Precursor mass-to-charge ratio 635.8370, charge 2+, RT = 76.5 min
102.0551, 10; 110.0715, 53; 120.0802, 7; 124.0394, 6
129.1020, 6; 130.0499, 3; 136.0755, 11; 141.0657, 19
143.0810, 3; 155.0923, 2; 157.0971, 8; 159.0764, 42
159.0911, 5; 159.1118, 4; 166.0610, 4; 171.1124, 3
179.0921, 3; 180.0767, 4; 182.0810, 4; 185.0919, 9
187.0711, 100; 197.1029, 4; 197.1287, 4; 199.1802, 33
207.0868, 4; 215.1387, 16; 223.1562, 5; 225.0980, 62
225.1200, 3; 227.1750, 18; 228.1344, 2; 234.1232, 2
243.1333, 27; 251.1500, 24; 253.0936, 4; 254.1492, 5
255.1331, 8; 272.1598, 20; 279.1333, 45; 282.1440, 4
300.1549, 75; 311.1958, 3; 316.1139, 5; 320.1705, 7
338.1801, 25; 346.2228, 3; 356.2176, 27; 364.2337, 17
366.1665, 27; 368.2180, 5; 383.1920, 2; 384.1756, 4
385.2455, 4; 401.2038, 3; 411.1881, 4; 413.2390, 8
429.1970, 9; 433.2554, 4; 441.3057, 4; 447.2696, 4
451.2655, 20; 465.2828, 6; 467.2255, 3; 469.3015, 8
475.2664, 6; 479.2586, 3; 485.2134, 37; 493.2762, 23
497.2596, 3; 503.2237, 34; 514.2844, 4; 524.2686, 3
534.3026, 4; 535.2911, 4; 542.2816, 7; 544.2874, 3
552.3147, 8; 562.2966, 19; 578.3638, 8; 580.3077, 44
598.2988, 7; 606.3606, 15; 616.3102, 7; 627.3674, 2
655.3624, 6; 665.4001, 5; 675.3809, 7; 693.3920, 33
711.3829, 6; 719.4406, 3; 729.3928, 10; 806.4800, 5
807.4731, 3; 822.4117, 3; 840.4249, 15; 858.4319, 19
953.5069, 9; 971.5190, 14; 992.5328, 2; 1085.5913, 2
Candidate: DALLELNAFHK
Estimated confidence: fairly high, 85%
PTMs: none | Calculated monoisotopic mass: 1269.6717 Da | Mass error: -9.7 ppm | Matched intensity: 37% | Cleavages seen: 5 of 10 | Organism: Drosophila melanogaster | Measured neutral mass: 1269.659 Da | Residues whose order the peaks leave open: D1-A2, N7-K11
Matched peaks: y5 = 616.3102, y6 +L = 729.3928, y7 +E = 858.4319, y8 +L = 971.5190, b2 +DA = 187.0711, b3 +L = 300.1549, b4 +L = 413.2390, b5 +E = 542.2816, b6 +L = 655.3624, y1-H2O = 129.1020, y7-H2O = 840.4249, y8-H2O = 953.5069, y9-NH3 2+ = 534.3026, b3-H2O = 282.1440, b5-H2O = 524.2686, a2 = 159.0764, a3 = 272.1598, a4 = 385.2455, a5 = 514.2844, a6 = 627.3674, int(LLE) = 356.2176, int(LLEL) = 469.3015, immonium E = 102.0551, immonium H = 110.0715, immonium F = 120.0802

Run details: Sample species: Drosophila melanogaster. Proteolytic enzyme: trypsin. MS/MS on Q Exactive, fragmentation by HCD.